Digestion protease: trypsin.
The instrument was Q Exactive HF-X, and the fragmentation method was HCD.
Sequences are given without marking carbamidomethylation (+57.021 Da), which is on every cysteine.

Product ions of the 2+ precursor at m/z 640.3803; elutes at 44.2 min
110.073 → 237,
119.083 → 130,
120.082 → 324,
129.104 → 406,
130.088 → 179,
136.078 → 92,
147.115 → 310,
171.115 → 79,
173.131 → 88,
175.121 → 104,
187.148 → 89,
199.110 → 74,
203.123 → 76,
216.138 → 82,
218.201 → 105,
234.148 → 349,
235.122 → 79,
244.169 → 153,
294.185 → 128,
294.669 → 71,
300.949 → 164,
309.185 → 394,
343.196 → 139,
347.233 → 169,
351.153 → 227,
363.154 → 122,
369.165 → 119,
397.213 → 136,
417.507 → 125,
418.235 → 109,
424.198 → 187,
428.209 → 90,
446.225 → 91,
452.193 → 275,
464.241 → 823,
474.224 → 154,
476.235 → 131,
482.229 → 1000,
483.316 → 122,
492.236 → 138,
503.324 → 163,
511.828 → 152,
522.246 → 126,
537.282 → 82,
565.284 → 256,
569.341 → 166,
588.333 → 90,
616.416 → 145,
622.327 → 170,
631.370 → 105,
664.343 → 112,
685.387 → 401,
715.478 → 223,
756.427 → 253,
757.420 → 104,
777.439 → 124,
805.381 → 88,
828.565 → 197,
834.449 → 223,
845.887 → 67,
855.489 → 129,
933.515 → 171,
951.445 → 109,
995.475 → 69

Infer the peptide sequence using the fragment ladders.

The precursor ion (m/z 640.3803, charge 2+) has a neutral mass of 1278.746 Da.

Series: y; read from: C-terminus; start: water plus a proton (19.018):
y1 147.115: +128.097 = K
y2 234.148: +87.033 = S
y3 347.233: +113.085 = L/I
y(n) 503.324: +156.091 = a mass that would fit R, or G + V
y(n) 616.416: +113.092 = L/I
y(n) 715.478: +99.062 = V
y(n) 828.565: +113.087 = L/I
From the end of the y ladder to the whole peptide (MH+): 451.19 = unidentified residues

b ladder, starting at 1.007 for a proton, read from the N-terminus:
b(n) 452.193: +451.186 = unidentified residues
b(n) 565.284: +113.091 = L/I
b(n) 664.343: +99.059 = V
b(n) 777.439: +113.096 = L/I
b(n) 834.449: +57.010 = G
b(n) 933.515: +99.066 = V
(MH+ - H2O) less the final b ion: 328.23 = unidentified residues

Combined: <451.186>LVLGVLSK. These steps give only the mass of each gap. I and L are not distinguished.

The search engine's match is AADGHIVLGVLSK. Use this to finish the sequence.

AADGH accounts for the 451.186 gap (calc. 451.182).
Whole peptide: calculated 1278.730 Da, measured 1278.746.

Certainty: 99%
Fragment matches:
- immonium H, 110.073
- y1-H2O, 129.104
- y1-NH3, 130.088
- y1, 147.115
- y2-H2O, 216.138
- y2, 234.148
- y3, 347.233
- a5, 424.198
- b5, 452.193
- y9++, 483.316
- y5, 503.324
- y10++, 511.828
- a6, 537.282
- b6, 565.284
- y11++, 569.341
- y6, 616.416
- p-H2O++, 631.370
- b7, 664.343
- y7, 715.478
- b8, 777.439
- y8, 828.565
- b9, 834.449
- b10, 933.515